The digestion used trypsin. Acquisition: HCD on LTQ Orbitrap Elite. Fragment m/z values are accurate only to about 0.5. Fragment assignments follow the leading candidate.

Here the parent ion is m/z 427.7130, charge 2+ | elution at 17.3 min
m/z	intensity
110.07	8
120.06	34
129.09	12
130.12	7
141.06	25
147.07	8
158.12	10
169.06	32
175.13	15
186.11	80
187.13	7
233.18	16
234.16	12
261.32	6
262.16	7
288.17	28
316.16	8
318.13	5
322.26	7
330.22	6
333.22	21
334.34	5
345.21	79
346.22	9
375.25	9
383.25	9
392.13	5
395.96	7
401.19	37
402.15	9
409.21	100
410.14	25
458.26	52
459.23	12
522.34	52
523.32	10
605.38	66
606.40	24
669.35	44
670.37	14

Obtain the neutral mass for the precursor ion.
Take the m/z, subtract 1.00728, multiply what remains by 2, and you get 853.411 Da.

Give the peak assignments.
175.13 y1 +R | 322.26 y2 +M[+15.9949] | 409.21 y3 +S | 522.34 y4 +I | 669.35 y5 +F | 186.11 b2 +AN | 333.22 b3 +F | 383.25 y6-H2O++ | 169.06 b2-NH3 | 316.16 b3-NH3 | 158.12 a2 or y1-NH3 | 120.06 F immonium | 410.14 y3 isotope | 523.32 y4 isotope | 670.37 y5 isotope

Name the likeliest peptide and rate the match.
ANFISM[+15.9949]R
Confidence: 99%